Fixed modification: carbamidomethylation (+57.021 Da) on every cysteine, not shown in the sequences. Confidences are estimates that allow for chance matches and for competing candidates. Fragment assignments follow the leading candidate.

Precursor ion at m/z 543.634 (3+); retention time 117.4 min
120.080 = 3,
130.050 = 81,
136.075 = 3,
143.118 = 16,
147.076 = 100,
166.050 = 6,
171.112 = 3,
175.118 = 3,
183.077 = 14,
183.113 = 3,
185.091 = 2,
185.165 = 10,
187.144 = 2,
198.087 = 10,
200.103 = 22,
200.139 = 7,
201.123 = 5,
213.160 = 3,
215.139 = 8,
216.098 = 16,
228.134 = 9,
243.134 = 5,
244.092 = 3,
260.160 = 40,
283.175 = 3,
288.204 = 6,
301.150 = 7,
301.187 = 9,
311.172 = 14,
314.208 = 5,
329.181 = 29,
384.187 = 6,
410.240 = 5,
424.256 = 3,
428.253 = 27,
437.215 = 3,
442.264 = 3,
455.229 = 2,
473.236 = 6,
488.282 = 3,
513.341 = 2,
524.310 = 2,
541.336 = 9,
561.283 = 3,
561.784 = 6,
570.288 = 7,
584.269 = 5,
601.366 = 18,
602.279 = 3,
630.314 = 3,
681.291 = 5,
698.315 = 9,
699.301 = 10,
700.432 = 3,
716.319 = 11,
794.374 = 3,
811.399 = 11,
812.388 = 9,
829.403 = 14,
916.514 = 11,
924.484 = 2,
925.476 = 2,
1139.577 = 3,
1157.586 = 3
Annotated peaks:
| m/z | ion |
|---|---|
| 147.076 | y1 |
| 130.050 | y1-NH3 |
| 260.160 | y2 |
| 329.181 | INT internal |
| 428.253 | NTLV internal |
| 200.103 | b2 |
| 216.098 | NT internal |
| 183.077 | b2-NH3 |
| 829.403 | b8 |
| 311.172 | INT-H2O internal |
| 811.399 | b8-H2O |
| 716.319 | b7 |
| 198.087 | NT-H2O internal |
| 185.165 | LV-CO internal |
| 699.301 | b7-NH3 |
| 228.134 | NI internal |
| 698.315 | b7-H2O |
| 215.139 | TL internal |
| 200.139 | NI-CO internal |
| 301.150 | b3 |
| 384.187 | b4-H2O |
| 473.236 | b5 |
| 584.269 | b6-H2O |
| 243.134 | y2-NH3 |
| 314.208 | TLV internal |
| 1139.577 | b11-H2O |
| 602.279 | b6 |
| 244.092 | EN internal |
| 1157.586 | b11 |
| 442.264 | IINT internal |
| 213.160 | LV internal |
| 455.229 | b5-H2O |
| 187.144 | TL-CO internal |
| 924.484 | b9-H2O |
Candidate: AQTTAENIINTLVIQ (confidence 99%)
Mods: none
Chemical formula: C70H121N19O25
Theoretical neutral mass: 1627.8781 Da
Matched intensity: 76%
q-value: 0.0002
Protein: Inner membrane lipoprotein DcrB (dcrB, P0AEE1)
Probably co-isolated: GIDTVLAELR, 2+, precursor 543.81. Ions: b2 171.112, y1 175.118, y2 288.204, y4 488.282, y5 601.366, y6 700.432, y8 916.514

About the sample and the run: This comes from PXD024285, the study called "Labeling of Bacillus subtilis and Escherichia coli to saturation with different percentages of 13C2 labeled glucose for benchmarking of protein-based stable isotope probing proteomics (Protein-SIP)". The study covers Escherichia coli and Bacillus subtilis subsp. subtilis 6051-HGW. Digestion: trypsin. Setup: Q Exactive Plus, HCD.